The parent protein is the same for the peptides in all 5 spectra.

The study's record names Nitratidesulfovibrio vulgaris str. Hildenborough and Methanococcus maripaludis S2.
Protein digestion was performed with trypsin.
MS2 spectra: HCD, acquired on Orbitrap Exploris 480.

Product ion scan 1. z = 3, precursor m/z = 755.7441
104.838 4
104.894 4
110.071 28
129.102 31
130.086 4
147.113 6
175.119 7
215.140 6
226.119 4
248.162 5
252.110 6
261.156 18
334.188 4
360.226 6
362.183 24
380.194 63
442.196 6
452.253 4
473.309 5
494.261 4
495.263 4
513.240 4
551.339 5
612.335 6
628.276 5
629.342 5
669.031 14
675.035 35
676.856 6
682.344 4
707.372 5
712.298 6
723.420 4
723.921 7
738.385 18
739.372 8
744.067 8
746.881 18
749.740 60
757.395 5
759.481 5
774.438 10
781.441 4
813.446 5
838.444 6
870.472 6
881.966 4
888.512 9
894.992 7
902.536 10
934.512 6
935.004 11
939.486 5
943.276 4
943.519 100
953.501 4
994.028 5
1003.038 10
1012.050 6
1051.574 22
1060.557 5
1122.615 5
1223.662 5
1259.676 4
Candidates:
#1 EIHPLDDSKEAKKTAEIVNK (confidence 99%)
Peak identities:
104.838 4 none
104.894 4 none
110.071 28 imm H
129.102 31 y1-H2O
130.086 4 y1-NH3
147.113 6 y1
175.119 7 none
215.140 6 a2
226.119 4 none
248.162 5 none
252.110 6 none
261.156 18 y2
334.188 4 none
360.226 6 y3
362.183 24 b3-H2O
380.194 63 b3
442.196 6 none
452.253 4 none
473.309 5 y4
494.261 4 none
495.263 4 none
513.240 4 none
551.339 5 y10^2
612.335 6 none
628.276 5 none
629.342 5 none
669.031 14 none
675.035 35 y18^3
676.856 6 none
682.344 4 b12^2
707.372 5 none
712.298 6 none
723.420 4 y13^2
723.921 7 y13^2+i
738.385 18 none
739.372 8 none
744.067 8 none
746.881 18 none
749.740 60 p-H2O^3
757.395 5 none
759.481 5 none
774.438 10 y7
781.441 4 none
813.446 5 none
838.444 6 y15^2
870.472 6 none
881.966 4 none
888.512 9 none
894.992 7 y16^2
902.536 10 y8
934.512 6 y17-H2O^2
935.004 11 y17-NH3^2
939.486 5 none
943.276 4 none
943.519 100 y17^2
953.501 4 b17^2
994.028 5 b18-H2O^2
1003.038 10 b18^2
1012.050 6 y18^2
1051.574 22 none
1060.557 5 none
1122.615 5 none
1223.662 5 none
1259.676 4 none

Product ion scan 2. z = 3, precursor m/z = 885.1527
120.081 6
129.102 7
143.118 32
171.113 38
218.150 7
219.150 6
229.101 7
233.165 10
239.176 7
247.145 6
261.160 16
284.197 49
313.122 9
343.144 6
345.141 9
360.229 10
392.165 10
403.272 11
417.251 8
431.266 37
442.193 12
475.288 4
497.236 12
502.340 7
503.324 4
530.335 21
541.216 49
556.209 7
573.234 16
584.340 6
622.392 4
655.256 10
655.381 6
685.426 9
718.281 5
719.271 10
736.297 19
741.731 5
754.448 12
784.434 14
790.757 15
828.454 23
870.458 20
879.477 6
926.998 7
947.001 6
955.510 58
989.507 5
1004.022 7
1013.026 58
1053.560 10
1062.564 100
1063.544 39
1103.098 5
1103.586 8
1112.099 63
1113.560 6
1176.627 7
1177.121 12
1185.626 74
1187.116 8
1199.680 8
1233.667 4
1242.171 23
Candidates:
#1 AVIFVVDGLGDRPDKNGNTPLKEAK (confidence 99%)
Peak identities:
120.081 6 imm F
129.102 7 y1-H2O
143.118 32 a2
171.113 38 b2
218.150 7 y2
219.150 6 internal FV-CO
229.101 7 none
233.165 10 internal IF-CO
239.176 7 none
247.145 6 internal FV
261.160 16 internal IF
284.197 49 b3
313.122 9 none
343.144 6 none
345.141 9 none
360.229 10 internal VIF
392.165 10 none
403.272 11 a4
417.251 8 none
431.266 37 b4
442.193 12 none
475.288 4 y4
497.236 12 none
502.340 7 a5
503.324 4 none
530.335 21 b5
541.216 49 none
556.209 7 none
573.234 16 none
584.340 6 none
622.392 4 none
655.256 10 none
655.381 6 none
685.426 9 y6
718.281 5 none
719.271 10 none
736.297 19 none
741.731 5 none
754.448 12 none
784.434 14 y14^2
790.757 15 y22^3
828.454 23 y23^3
870.458 20 y16^2
879.477 6 p-NH3^3
926.998 7 y17^2
947.001 6 y18-NH3^2
955.510 58 y18^2
989.507 5 none
1004.022 7 y19-H2O^2
1013.026 58 y19^2
1053.560 10 none
1062.564 100 y20^2
1063.544 39 none
1103.098 5 none
1103.586 8 y21-NH3^2
1112.099 63 y21^2
1113.560 6 none
1176.627 7 y22-H2O^2
1177.121 12 y22-NH3^2
1185.626 74 y22^2
1187.116 8 none
1199.680 8 y11
1233.667 4 y23-NH3^2
1242.171 23 y23^2

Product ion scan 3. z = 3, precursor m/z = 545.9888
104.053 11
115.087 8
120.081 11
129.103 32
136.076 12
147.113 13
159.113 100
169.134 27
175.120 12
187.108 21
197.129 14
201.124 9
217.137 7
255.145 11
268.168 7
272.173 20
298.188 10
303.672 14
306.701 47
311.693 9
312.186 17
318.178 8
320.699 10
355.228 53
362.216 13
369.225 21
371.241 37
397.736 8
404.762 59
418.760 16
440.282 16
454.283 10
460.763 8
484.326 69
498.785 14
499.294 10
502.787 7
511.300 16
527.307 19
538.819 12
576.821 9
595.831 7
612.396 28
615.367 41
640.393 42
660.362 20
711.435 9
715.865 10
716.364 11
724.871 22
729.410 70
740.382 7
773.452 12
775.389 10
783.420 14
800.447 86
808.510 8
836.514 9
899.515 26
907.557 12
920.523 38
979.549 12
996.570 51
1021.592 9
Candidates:
#1 RKQNLPVANMIVPR (confidence 99%)
Peak identities:
104.053 11 imm M
115.087 8 none
120.081 11 none
129.103 32 none
136.076 12 none
147.113 13 none
159.113 100 none
169.134 27 internal PV-CO
175.120 12 y1
187.108 21 none
197.129 14 internal PV
201.124 9 none
217.137 7 none
255.145 11 y2-NH3
268.168 7 internal PVA
272.173 20 y2
298.188 10 none
303.672 14 none
306.701 47 none
311.693 9 b5-H2O^2
312.186 17 b5-NH3^2
318.178 8 none
320.699 10 b5^2
355.228 53 none
362.216 13 none
369.225 21 b6^2
371.241 37 y3
397.736 8 none
404.762 59 none
418.760 16 b7^2
440.282 16 none
454.283 10 b8^2
460.763 8 none
484.326 69 y4
498.785 14 y9^2
499.294 10 none
502.787 7 b9-NH3^2
511.300 16 b9^2
527.307 19 b4
538.819 12 none
576.821 9 b10^2
595.831 7 none
612.396 28 a5
615.367 41 y5
640.393 42 b5
660.362 20 none
711.435 9 none
715.865 10 none
716.364 11 none
724.871 22 none
729.410 70 y6
740.382 7 none
773.452 12 none
775.389 10 none
783.420 14 y7-NH3
800.447 86 y7
808.510 8 none
836.514 9 b7
899.515 26 y8
907.557 12 b8
920.523 38 none
979.549 12 y9-NH3
996.570 51 y9
1021.592 9 b9

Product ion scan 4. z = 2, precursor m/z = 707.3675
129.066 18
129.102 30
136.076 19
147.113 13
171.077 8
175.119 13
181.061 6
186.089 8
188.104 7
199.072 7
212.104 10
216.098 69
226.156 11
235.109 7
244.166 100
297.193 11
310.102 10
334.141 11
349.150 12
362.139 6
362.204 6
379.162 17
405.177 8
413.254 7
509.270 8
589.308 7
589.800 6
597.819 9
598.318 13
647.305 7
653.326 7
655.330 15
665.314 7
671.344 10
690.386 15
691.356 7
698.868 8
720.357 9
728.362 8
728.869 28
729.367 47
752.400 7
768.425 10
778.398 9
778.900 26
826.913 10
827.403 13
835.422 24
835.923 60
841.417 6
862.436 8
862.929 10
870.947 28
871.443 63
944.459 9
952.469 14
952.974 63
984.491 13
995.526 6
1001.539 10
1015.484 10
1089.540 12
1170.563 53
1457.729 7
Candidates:
#1 GPGLSDKITDADPK (confidence 99%)
Peak identities:
129.066 18 none
129.102 30 y1-H2O
136.076 19 none
147.113 13 y1
171.077 8 none
175.119 13 none
181.061 6 none
186.089 8 none
188.104 7 none
199.072 7 none
212.104 10 b3
216.098 69 none
226.156 11 y2-H2O
235.109 7 none
244.166 100 y2
297.193 11 none
310.102 10 none
334.141 11 none
349.150 12 none
362.139 6 none
362.204 6 none
379.162 17 none
405.177 8 none
413.254 7 none
509.270 8 none
589.308 7 none
589.800 6 none
597.819 9 none
598.318 13 internal PGLSDK
647.305 7 none
653.326 7 none
655.330 15 b7
665.314 7 none
671.344 10 none
690.386 15 none
691.356 7 none
698.868 8 none
720.357 9 none
728.362 8 none
728.869 28 none
729.367 47 none
752.400 7 none
768.425 10 b8
778.398 9 none
778.900 26 none
826.913 10 none
827.403 13 none
835.422 24 none
835.923 60 none
841.417 6 none
862.436 8 none
862.929 10 none
870.947 28 none
871.443 63 none
944.459 9 none
952.469 14 none
952.974 63 none
984.491 13 b10
995.526 6 none
1001.539 10 none
1015.484 10 none
1089.540 12 y10
1170.563 53 b12
1457.729 7 none

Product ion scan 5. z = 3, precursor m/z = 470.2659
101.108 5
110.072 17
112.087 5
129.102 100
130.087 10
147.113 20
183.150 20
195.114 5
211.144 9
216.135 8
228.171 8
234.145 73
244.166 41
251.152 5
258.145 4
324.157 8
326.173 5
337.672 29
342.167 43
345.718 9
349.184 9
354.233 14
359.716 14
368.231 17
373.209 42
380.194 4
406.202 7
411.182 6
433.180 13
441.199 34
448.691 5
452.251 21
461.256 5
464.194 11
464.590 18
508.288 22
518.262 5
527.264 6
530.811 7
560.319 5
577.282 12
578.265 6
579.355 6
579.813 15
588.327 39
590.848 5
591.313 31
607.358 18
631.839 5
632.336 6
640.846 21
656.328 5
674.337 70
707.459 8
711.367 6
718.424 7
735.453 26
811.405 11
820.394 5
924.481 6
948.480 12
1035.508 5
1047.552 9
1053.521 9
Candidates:
#1 KVKEIHPLDDSK (confidence 99%)
Peak identities:
101.108 5 a1
110.072 17 imm H
112.087 5 none
129.102 100 y1-H2O
130.087 10 y1-NH3
147.113 20 y1
183.150 20 none
195.114 5 none
211.144 9 b2-NH3
216.135 8 y2-H2O
228.171 8 b2
234.145 73 y2
244.166 41 none
251.152 5 internal IH
258.145 4 internal KE
324.157 8 none
326.173 5 internal PLD
337.672 29 y6^2
342.167 43 none
345.718 9 none
349.184 9 none
354.233 14 none
359.716 14 b6-NH3^2
368.231 17 b6^2
373.209 42 none
380.194 4 internal EIH
406.202 7 y7^2
411.182 6 none
433.180 13 none
441.199 34 internal PLDD
448.691 5 none
452.251 21 none
461.256 5 none
464.194 11 y4
464.590 18 p-NH3^3
508.288 22 internal KEIH
518.262 5 y9-H2O^2
527.264 6 y9^2
530.811 7 b9^2
560.319 5 none
577.282 12 y5
578.265 6 none
579.355 6 none
579.813 15 b10-NH3^2
588.327 39 b10^2
590.848 5 none
591.313 31 y10^2
607.358 18 none
631.839 5 b11^2
632.336 6 y11-NH3^2
640.846 21 y11^2
656.328 5 y6-H2O
674.337 70 y6
707.459 8 a6
711.367 6 none
718.424 7 b6-NH3
735.453 26 b6
811.405 11 y7
820.394 5 none
924.481 6 y8
948.480 12 none
1035.508 5 y9-H2O
1047.552 9 none
1053.521 9 y9

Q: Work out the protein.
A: 2,3-bisphosphoglycerate-independent phosphoglycerate mutase (apgM, Q6LXB3, Methanococcus maripaludis).

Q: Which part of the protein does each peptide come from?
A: AVIFVVDGLGDRPDKNGNTPLKEAK (3-27), GPGLSDKITDADPK (149-162), KVKEIHPLDDSK (167-178), EIHPLDDSKEAKKTAEIVNK (170-189), RKQNLPVANMIVPR (208-221).

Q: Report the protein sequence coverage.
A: The protein has 406 residues and they cover 76 of them (19%).